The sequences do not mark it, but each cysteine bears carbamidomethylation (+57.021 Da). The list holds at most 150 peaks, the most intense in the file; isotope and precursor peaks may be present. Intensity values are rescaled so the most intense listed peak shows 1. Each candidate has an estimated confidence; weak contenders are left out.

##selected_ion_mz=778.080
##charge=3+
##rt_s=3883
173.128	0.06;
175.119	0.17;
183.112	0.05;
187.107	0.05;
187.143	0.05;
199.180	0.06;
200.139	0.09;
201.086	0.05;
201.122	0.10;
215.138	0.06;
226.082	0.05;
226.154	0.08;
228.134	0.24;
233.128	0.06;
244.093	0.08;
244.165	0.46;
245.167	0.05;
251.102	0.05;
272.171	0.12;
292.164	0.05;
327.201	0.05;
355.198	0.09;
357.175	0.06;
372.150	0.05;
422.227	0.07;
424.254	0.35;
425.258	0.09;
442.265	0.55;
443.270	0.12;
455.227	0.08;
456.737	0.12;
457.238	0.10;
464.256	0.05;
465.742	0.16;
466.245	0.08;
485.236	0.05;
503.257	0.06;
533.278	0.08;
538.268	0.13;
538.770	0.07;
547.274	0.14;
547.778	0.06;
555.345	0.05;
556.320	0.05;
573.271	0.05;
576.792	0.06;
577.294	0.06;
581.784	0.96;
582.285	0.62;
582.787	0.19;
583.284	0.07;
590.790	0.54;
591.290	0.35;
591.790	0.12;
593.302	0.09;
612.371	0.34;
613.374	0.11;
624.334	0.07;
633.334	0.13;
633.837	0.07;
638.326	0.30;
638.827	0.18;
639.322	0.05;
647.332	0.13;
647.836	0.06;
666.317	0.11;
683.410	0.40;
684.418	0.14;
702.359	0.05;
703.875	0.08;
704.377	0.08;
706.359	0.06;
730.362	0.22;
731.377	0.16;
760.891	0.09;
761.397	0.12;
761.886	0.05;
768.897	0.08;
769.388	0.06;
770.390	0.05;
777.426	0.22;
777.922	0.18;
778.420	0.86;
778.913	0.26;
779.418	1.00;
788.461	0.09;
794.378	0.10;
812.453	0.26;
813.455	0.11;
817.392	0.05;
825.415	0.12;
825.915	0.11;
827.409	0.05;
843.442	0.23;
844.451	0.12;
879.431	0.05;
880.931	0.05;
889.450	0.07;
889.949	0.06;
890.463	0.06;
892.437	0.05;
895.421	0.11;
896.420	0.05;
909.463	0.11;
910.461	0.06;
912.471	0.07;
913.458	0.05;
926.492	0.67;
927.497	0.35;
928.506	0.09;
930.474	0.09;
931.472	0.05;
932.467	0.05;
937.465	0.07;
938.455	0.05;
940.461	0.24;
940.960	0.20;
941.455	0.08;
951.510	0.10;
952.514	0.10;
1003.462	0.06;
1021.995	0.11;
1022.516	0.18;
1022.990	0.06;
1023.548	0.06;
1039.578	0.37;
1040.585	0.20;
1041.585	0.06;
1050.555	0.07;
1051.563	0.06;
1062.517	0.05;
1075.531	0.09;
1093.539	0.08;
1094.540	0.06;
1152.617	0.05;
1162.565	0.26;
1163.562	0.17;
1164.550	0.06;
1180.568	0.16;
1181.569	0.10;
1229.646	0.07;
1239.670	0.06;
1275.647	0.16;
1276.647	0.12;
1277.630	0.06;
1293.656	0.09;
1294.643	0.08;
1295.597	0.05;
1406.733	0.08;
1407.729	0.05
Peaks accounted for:
m/z 244.165: y2+
m/z 442.265: y4+
m/z 555.345: y5+
m/z 612.371: y6+
m/z 683.410: y7+
m/z 812.453: y8+
m/z 926.492: y9+
m/z 1039.578: y10+
m/z 228.134: b2+
m/z 327.201: b3+
m/z 464.256: b4+
m/z 593.302: b5+
m/z 730.362: b6+
m/z 843.442: b7+
m/z 422.227: b7++
m/z 930.474: b8+
m/z 465.742: b8++
m/z 1093.539: b9+
m/z 547.274: b9++
m/z 1180.568: b10+
m/z 590.790: b10++
m/z 1293.656: b11+
m/z 647.332: b11++
m/z 1406.733: b12+
m/z 703.875: b12++
m/z 760.891: b13++
m/z 825.415: b14++
m/z 889.450: b16++
m/z 226.154: y2-H2O+
m/z 424.254: y4-H2O+
m/z 909.463: y9-NH3+
m/z 357.175: b6-NH3++
m/z 912.471: b8-H2O+
m/z 913.458: b8-NH3+
m/z 456.737: b8-H2O++
m/z 1075.531: b9-H2O+
m/z 538.268: b9-H2O++
m/z 1162.565: b10-H2O+
m/z 581.784: b10-H2O++
m/z 1275.647: b11-H2O+
m/z 638.326: b11-H2O++
m/z 880.931: b16-NH3++
m/z 937.465: b17-NH3++
m/z 200.139: a2+
m/z 173.128: internal IS-CO
m/z 183.112: internal IS-H2O
m/z 201.086: internal EA
m/z 201.122: internal IS
m/z 226.082: internal NE-H2O
m/z 244.093: internal NE
m/z 251.102: internal SY
m/z 372.150: internal NEAG
m/z 245.167: y2+ iso1
m/z 425.258: y4-H2O+ iso1
m/z 443.270: y4+ iso1
m/z 457.238: b8-H2O++ iso1
m/z 466.245: b8++ iso1
m/z 538.770: b9-H2O++ iso1
m/z 547.778: b9++ iso1
m/z 582.285: b10-H2O++ iso1
m/z 582.787: b10-H2O++ iso2
m/z 583.284: b10-H2O++ iso3
m/z 591.290: b10++ iso1
m/z 591.790: b10++ iso2
m/z 613.374: y6+ iso1
m/z 638.827: b11-H2O++ iso1
m/z 647.836: b11++ iso1
m/z 684.418: y7+ iso1
m/z 704.377: b12++ iso1
m/z 761.397: b13++ iso1
m/z 813.455: y8+ iso1
m/z 825.915: b14++ iso1
m/z 844.451: b7+ iso1
m/z 889.949: b16++ iso1
m/z 910.461: y9-NH3+ iso1
m/z 927.497: y9+ iso1
m/z 928.506: y9+ iso2
m/z 931.472: b8+ iso1
m/z 1040.585: y10+ iso1
m/z 1041.585: y10+ iso2
m/z 1094.540: b9+ iso1
m/z 1163.562: b10-H2O+ iso1
m/z 1181.569: b10+ iso1
m/z 1276.647: b11-H2O+ iso1
m/z 1407.729: b12+ iso1
Suggested sequence: LNVHEHISYSILNEAGIPTPK
Estimated confidence: 99%
Mods: none
Molecular formula: C105H166N28O32
Bond coverage: 17 of 20
Source protein: Succinate--CoA ligase [ADP-forming] subunit beta, mitochondrial (A0A7M7J8D2)
Protein positions: 502-522
Organism: Nasonia vitripennis
Measured neutral mass: 2331.218 Da
Cleavage: one end was not made by the enzyme
Order not shown by the fragments: L1-N2, P18-T19, P20-K21

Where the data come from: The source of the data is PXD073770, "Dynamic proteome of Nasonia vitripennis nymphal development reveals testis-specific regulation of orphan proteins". Sampled organism(s): Nasonia vitripennis. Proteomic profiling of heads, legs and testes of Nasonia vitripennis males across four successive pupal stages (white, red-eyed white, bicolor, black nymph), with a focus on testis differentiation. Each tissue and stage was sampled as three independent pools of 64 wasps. The digestion used trypsin. Recorded on Q Exactive HF.